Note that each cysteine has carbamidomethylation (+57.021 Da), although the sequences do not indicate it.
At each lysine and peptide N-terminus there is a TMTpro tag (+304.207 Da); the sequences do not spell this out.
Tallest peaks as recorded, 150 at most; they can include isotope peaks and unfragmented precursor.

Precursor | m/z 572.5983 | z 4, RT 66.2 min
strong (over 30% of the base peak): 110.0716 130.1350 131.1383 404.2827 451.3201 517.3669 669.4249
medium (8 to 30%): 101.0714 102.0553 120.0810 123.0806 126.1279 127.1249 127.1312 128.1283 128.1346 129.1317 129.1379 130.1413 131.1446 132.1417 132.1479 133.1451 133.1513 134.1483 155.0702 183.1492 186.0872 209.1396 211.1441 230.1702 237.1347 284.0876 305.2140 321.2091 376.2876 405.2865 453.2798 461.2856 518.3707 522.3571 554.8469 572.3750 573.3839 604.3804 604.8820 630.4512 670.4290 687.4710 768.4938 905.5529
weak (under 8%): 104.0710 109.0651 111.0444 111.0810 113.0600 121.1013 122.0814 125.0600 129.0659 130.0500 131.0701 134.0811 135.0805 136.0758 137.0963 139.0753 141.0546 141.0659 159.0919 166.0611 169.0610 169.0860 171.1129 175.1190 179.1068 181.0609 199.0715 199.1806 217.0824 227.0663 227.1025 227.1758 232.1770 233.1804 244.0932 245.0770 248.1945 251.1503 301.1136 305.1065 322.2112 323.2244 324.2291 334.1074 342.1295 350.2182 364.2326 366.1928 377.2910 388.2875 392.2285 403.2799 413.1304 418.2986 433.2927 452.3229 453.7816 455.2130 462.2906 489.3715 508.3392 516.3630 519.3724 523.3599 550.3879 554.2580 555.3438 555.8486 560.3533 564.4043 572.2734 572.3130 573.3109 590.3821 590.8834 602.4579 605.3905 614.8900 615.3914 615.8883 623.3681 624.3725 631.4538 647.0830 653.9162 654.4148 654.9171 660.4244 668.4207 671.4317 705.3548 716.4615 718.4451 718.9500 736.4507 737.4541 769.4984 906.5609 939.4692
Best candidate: VLLGQDEPLIHVFAK [confident, 99%]
PTMs: only the fixed ones; Chemical formula: C95[13C]14H177N21[15N]4O27; Calculated monoisotopic mass: 2286.3597 Da; Matched intensity: 77%; Cleavages seen: 10 of 14; Protein: Proteasome assembly chaperone 3 (PSMG3, Q9BT73); Taxon: Homo sapiens
Peaks accounted for: 451.3201 y1+ | 522.3571 y2+ | 669.4249 y3+ | 768.4938 y4+ | 905.5529 y5+ | 453.2798 y5++ | 614.8900 y8++ | 404.2827 b1+ | 517.3669 b2+ | 630.4512 b3+ | 687.4710 b4+ | 376.2876 a1+ | 489.3715 a2+ | 602.4579 a3+ | 171.1129 int. LG | 183.1492 int. PL-CO | 186.0872 int. GQ | 199.1806 int. LL-CO | 209.1396 int. HV-CO | 211.1441 int. PL | 217.0824 int. DE-CO | 227.0663 int. DE-H2O | 227.1025 int. EP | 227.1758 int. LL | 237.1347 int. HV | 244.0932 int. QD | 245.0770 int. DE | 251.1503 int. IH | 301.1136 int. GQD | 324.2291 int. PLI | 342.1295 int. DEP | 350.2182 int. IHV | 364.2326 int. LIH | 455.2130 int. DEPL | 461.2856 int. PLIH | 560.3533 int. PLIHV | 101.0714 Q immonium | 102.0553 E immonium | 110.0716 H immonium | 120.0810 F immonium | 305.2140 whole tag | 126.1279 tag reporter | 127.1249 tag reporter | 127.1312 tag reporter | 128.1283 tag reporter | 128.1346 tag reporter | 129.1317 tag reporter | 129.1379 tag reporter | 130.1350 tag reporter | 130.1413 tag reporter | 131.1383 tag reporter | 131.1446 tag reporter | 132.1417 tag reporter | 132.1479 tag reporter | 133.1451 tag reporter | 133.1513 tag reporter | 134.1483 tag reporter | 377.2910 a1+ 13C | 405.2865 b1+ 13C | 452.3229 y1+ 13C | 453.7816 y5++ 13C | 462.2906 int. PLIH 13C | 518.3707 b2+ 13C | 519.3724 b2+ 13C2 | 523.3599 y2+ 13C | 615.3914 y8++ 13C | 615.8883 y8++ 13C2 | 631.4538 b3+ 13C | 670.4290 y3+ 13C | 671.4317 y3+ 13C2 | 769.4984 y4+ 13C | 906.5609 y5+ 13C

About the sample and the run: Sample species: Homo sapiens. enzyme=trypsin. How were the spectra acquired? On Q Exactive, using HCD.